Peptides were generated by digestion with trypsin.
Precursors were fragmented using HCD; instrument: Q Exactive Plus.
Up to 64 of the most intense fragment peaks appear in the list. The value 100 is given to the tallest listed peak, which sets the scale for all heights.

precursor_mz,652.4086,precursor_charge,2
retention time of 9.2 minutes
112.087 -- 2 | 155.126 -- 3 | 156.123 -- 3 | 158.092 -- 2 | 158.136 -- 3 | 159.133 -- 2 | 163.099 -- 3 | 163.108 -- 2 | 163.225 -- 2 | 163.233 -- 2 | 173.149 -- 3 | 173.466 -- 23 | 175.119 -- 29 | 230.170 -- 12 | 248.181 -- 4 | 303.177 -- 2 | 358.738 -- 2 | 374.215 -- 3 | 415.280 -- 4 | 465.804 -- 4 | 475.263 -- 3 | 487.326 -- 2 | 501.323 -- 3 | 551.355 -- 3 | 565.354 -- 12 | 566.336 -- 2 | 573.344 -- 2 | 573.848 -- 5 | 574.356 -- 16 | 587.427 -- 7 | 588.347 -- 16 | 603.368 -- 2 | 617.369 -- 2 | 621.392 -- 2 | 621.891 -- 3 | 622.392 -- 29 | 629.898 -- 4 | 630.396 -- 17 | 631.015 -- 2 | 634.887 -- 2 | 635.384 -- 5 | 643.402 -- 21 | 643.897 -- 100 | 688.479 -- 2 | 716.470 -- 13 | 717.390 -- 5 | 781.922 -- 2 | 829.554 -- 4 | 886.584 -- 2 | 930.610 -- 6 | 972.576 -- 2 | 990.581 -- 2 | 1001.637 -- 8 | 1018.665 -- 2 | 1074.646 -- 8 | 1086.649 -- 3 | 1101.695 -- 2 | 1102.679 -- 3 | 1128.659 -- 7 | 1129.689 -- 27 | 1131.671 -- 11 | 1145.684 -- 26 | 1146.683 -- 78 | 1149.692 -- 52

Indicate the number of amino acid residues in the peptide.
7 residues.

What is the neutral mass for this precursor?
With 1.00728 as the proton mass, (m/z − 1.00728) × 2 = 1302.803 Da.

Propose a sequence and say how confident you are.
{"[+229.1629]-K[+229.1629]ELTAQR": "very strong, 99%"}

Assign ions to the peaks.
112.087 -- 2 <imm. R-NH3> | 155.126 -- 3 <unknown> | 156.123 -- 3 <unknown> | 158.092 -- 2 <y1-NH3> | 158.136 -- 3 <unknown> | 159.133 -- 2 <unknown> | 163.099 -- 3 <unknown> | 163.108 -- 2 <unknown> | 163.225 -- 2 <unknown> | 163.233 -- 2 <unknown> | 173.149 -- 3 <unknown> | 173.466 -- 23 <unknown> | 175.119 -- 29 <y1> | 230.170 -- 12 <whole tag> | 248.181 -- 4 <unknown> | 303.177 -- 2 <y2> | 358.738 -- 2 <unknown> | 374.215 -- 3 <y3> | 415.280 -- 4 <unknown> | 465.804 -- 4 <b4²⁺> | 475.263 -- 3 <y4> | 487.326 -- 2 <unknown> | 501.323 -- 3 <b5²⁺> | 551.355 -- 3 <unknown> | 565.354 -- 12 <b6²⁺> | 566.336 -- 2 <unknown> | 573.344 -- 2 <unknown> | 573.848 -- 5 <unknown> | 574.356 -- 16 <unknown> | 587.427 -- 7 <b1> | 588.347 -- 16 <y5> | 603.368 -- 2 <unknown> | 617.369 -- 2 <unknown> | 621.392 -- 2 <unknown> | 621.891 -- 3 <unknown> | 622.392 -- 29 <unknown> | 629.898 -- 4 <unknown> | 630.396 -- 17 <unknown> | 631.015 -- 2 <unknown> | 634.887 -- 2 <unknown> | 635.384 -- 5 <unknown> | 643.402 -- 21 <parent-H2O²⁺> | 643.897 -- 100 <parent-NH3²⁺> | 688.479 -- 2 <a2> | 716.470 -- 13 <b2> | 717.390 -- 5 <y6> | 781.922 -- 2 <unknown> | 829.554 -- 4 <b3> | 886.584 -- 2 <unknown> | 930.610 -- 6 <b4> | 972.576 -- 2 <unknown> | 990.581 -- 2 <unknown> | 1001.637 -- 8 <b5> | 1018.665 -- 2 <unknown> | 1074.646 -- 8 <unknown> | 1086.649 -- 3 <unknown> | 1101.695 -- 2 <unknown> | 1102.679 -- 3 <unknown> | 1128.659 -- 7 <unknown> | 1129.689 -- 27 <b6> | 1131.671 -- 11 <unknown> | 1145.684 -- 26 <unknown> | 1146.683 -- 78 <unknown> | 1149.692 -- 52 <unknown>

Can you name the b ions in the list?
b1, b2, b3, b4, b5 and b6.

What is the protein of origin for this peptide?
Putative GTP binding protein (CTHT_0001700, G0RZ49, Chaetomium thermophilum), residues 129 to 135.

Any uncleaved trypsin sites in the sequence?
Missed cleavage count: 1; located after K1.